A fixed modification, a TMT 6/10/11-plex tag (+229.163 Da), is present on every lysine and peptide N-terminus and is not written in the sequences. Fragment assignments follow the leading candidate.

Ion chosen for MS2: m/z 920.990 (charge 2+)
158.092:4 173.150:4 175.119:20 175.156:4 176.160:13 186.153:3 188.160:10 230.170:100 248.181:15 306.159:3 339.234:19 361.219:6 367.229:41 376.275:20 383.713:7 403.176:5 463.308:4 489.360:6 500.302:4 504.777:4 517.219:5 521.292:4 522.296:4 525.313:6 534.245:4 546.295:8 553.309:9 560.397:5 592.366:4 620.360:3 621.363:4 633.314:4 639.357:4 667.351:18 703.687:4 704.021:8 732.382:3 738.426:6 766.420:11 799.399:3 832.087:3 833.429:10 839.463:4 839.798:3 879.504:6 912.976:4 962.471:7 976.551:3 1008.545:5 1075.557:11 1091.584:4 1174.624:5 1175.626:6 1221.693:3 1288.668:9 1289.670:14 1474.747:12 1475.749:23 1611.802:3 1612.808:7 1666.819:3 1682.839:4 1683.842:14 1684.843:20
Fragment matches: 230.170: tag ion, 367.229: b1, 175.119: y1, 339.234: a1, 667.351: b3, 1289.670: y11 M+1, 1474.747: y12, 1075.557: y9, 766.420: b4, 833.429: y7, 553.309: b2, 1288.668: y11, 546.295: b7-H2O²⁺, 962.471: y8, 879.504: b5, 738.426: a4, 525.313: a2, 1175.626: y10 M+1, 517.219: y4-NH3, 1174.624: y10, 403.176: y3-NH3, 1008.545: b6, 534.245: y4, 1091.584: b7-H2O, 633.314: y5, 158.092: y1-NH3, 504.777: b6²⁺, 639.357: a3, 306.159: y2, 732.382: y6
Potential peptides: {"HWNVLETVVNNMR": "99%"}
Chemical formula: C78[13C]4H130N23[15N]O22S
Calculated mass: 1839.9617 Da
Bonds covered: 11 of 12
Protein match: RH26533p (Dmel\CG31769, Q8SZK5)
Protein positions: 39-51
Stretches of unproven order: none

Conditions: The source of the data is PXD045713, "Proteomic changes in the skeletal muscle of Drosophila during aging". The sample was prepared from Drosophila melanogaster. The sample: run type: fraction series; strain: w1118; material: thorax (skeletal muscle), male; mixed conditions: age 1 week and 8 weeks; fraction: 13. Digest: trypsin. Mass spectrometer: Orbitrap Fusion. Fragmentation method: HCD.